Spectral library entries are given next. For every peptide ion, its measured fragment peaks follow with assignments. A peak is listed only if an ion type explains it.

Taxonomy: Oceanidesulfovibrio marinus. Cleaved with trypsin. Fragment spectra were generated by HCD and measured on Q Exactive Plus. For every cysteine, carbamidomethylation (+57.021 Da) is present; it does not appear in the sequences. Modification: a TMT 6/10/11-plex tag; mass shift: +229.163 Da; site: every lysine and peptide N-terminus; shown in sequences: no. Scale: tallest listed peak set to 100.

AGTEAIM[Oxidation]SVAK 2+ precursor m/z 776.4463
230.170, 7% [whole tag]
273.212, 1% [a1]
301.207, 3% [b1]
358.229, 1% [b2]
376.275, 5% [y1]
447.312, 4% [y2]
459.276, 1% [b3]
546.380, 1% [y3]
588.318, 3% [b4]
633.412, 2% [y4]
659.354, 3% [b5]
744.444, 100% [a6]
754.425, 4% [b6-H2O]
767.432, 3% [p-H2O(2+)]
772.439, 3% [b6]
900.571, 1% [y7-CH4SO]
Probability: 0.99

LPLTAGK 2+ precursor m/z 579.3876
230.170, 95% [whole tag]
315.259, 47% [a1]
343.254, 100% [b1]
376.275, 30% [y1]
408.262, 6% [y6(2+)]
433.297, 13% [y2]
504.333, 11% [y3]
605.381, 15% [y4]
815.518, 86% [y6]
Probability: 0.98

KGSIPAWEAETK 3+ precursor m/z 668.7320
159.092, 13% [Imm-W]
230.170, 60% [whole tag]
366.244, 19% [b3(2+)]
376.275, 100% [y1]
422.786, 38% [b4(2+)]
477.323, 27% [y2]
506.831, 42% [b6(2+)]
580.816, 9% [y8(2+)]
599.870, 15% [b7(2+)]
606.366, 19% [y3]
662.725, 9% [p-H2O(3+)]
664.393, 32% [b8(2+)]
677.402, 36% [y4]
699.910, 13% [b9(2+)]
764.431, 11% [b10(2+)]
806.445, 20% [y5]
844.562, 15% [b4]
992.524, 7% [y6]
1160.604, 12% [y8]
Probability: 0.99

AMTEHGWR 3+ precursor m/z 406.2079
102.055, 10% [Imm-E]
104.053, 3% [Imm-M]
110.072, 100% [Imm-H]
112.087, 2% [Imm-R-NH3]
158.092, 3% [y1-NH3]
167.093, 3% [HG-CO internal]
175.119, 15% [y1]
195.087, 7% [HG internal]
230.170, 10% [whole tag]
244.108, 3% [GW internal]
273.212, 2% [a1]
278.143, 22% [y4(2+)]
301.207, 8% [b1]
333.659, 2% [y5-H2O(2+)]
361.198, 4% [y2]
400.202, 9% [b5(2+)]
401.191, 2% [y3-NH3]
404.252, 2% [a2]
418.219, 36% [y3]
432.247, 11% [b2]
505.301, 2% [a3]
515.284, 5% [b3-H2O]
533.295, 11% [b3]
555.278, 12% [y4]
634.342, 6% [a4]
644.326, 2% [b4-H2O]
662.338, 16% [b4]
684.321, 2% [y5]
Probability: 0.99

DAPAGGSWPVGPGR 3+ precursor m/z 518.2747
159.091, 100% [Imm-W]
169.133, 19% [PV-CO internal]
175.119, 10% [y1]
197.128, 8% [PV internal]
230.170, 21% [whole tag]
291.671, 26% [y6(2+)]
312.165, 3% [y3-NH3]
317.202, 5% [a1]
329.192, 6% [y3]
345.196, 5% [b1]
369.187, 5% [y4-NH3]
376.198, 3% [y7-NH3(2+)]
386.214, 34% [y4]
388.239, 3% [a2]
416.233, 18% [b2]
485.283, 18% [y5]
565.309, 4% [y6-NH3]
582.335, 89% [y6]
584.323, 11% [b4]
641.342, 7% [b5]
698.365, 15% [b6]
757.403, 9% [a7]
767.388, 19% [b7-H2O]
785.398, 32% [b7]
943.483, 5% [a8]
971.476, 4% [b8]
Probability: 0.99

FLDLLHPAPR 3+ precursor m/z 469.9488
110.071, 100% [Imm-H]
141.102, 1% [PA-CO internal]
169.097, 2% [PA internal]
175.119, 5% [y1]
220.634, 7% [y4(2+)]
230.170, 2% [whole tag]
235.118, 1% [HP internal]
251.150, 2% [LH internal]
255.145, 12% [y2-NH3]
272.171, 8% [y2]
289.163, 13% [y5(2+)]
326.182, 1% [y3-NH3]
343.208, 4% [y3]
364.234, 1% [LLH internal]
377.238, 4% [b1]
402.247, 1% [y7(2+)]
423.233, 2% [y4-NH3]
440.261, 91% [y4]
484.791, 3% [b6(2+)]
490.322, 3% [b2]
577.320, 9% [y5]
605.349, 33% [b3]
690.439, 1% [a4]
718.433, 31% [b4]
803.524, 4% [a5]
831.517, 25% [b5]
Probability: 0.99